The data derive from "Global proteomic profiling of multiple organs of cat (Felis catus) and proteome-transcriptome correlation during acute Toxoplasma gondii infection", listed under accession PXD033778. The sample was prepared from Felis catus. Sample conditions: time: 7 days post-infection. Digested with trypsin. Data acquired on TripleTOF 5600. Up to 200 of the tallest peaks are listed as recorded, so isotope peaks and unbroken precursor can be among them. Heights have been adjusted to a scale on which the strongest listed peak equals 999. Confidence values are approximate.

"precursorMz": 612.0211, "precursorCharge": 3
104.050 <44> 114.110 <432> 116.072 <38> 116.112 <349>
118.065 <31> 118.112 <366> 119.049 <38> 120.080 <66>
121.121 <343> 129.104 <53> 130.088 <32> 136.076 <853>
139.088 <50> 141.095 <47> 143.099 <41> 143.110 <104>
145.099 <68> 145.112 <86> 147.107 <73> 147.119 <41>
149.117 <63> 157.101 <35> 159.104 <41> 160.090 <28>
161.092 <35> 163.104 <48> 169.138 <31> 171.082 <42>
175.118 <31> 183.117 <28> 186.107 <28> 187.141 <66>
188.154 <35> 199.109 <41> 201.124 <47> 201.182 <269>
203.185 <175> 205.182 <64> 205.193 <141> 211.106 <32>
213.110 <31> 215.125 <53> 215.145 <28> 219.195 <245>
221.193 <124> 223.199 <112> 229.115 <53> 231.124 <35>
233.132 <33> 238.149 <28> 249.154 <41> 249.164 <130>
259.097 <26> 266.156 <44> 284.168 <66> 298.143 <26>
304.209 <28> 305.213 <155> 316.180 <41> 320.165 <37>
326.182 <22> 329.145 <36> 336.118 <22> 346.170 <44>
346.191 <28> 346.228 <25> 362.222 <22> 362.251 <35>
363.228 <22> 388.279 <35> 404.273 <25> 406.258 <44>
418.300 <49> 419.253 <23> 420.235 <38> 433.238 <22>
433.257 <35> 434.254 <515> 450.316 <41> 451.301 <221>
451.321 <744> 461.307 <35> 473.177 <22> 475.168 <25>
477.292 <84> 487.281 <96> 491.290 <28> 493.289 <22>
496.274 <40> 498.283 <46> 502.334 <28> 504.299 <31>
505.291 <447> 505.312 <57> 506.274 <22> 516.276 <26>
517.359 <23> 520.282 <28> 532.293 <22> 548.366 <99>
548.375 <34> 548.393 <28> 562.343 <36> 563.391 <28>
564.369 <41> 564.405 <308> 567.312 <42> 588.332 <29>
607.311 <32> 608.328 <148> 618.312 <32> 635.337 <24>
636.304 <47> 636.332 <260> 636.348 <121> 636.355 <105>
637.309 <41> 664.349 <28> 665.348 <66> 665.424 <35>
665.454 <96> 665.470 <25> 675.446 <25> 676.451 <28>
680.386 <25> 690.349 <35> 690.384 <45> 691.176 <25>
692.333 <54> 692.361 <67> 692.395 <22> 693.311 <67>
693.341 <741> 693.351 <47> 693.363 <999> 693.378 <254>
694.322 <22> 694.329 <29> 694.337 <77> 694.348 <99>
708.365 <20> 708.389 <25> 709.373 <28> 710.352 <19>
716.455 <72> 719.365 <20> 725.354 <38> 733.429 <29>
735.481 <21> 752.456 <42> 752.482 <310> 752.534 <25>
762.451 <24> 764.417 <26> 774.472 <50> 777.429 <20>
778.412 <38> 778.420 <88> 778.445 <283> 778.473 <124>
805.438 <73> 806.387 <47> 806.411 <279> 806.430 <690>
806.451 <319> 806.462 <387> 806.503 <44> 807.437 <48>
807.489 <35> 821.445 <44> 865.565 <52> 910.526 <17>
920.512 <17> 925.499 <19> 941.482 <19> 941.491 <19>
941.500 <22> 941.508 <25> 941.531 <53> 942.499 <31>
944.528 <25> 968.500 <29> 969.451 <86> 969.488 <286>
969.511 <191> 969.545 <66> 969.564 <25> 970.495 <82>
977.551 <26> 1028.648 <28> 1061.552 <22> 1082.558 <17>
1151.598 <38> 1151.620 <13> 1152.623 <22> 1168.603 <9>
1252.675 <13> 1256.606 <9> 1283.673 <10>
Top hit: [+304.2054]-EAMGIYISTLK[+304.2054]
Estimated confidence: 0.99
Mods: an iTRAQ 8-plex tag on the N-terminus and an iTRAQ 8-plex tag on K11; Calculated monoisotopic mass: 1833.0531 Da; Precursor mass error: -6.4 ppm; Intensity explained: 39%; From protein: Activator of Hsp90 ATPase AHSA1-like N-terminal domain-containing protein (AHSA1, A0ABI7ZSU1); Residues: 146-156; Protein's organism: Felis catus; Neutral mass: 1833.041 Da
Peak annotations: 104.050 Imm-M, 114.110 reporter ion, 116.112 reporter ion, 118.112 reporter ion, 121.121 reporter ion, 136.076 Imm-Y, 305.213 whole tag, 406.258 a1, 434.254 b1, 451.321 y1, 477.292 a2, 487.281 b2-H2O, 505.291 b2, 564.405 y2, 608.328 a3, 618.312 b3-H2O, 636.332 b3, 665.454 y3, 692.395 y10-NH3²⁺, 693.351 b4, 752.482 y4, 778.445 a5, 806.430 b5, 865.565 y5, 941.508 a6, 969.511 b6, 1028.648 y6, 1151.598 b8-H2O, 1252.675 b9-H2O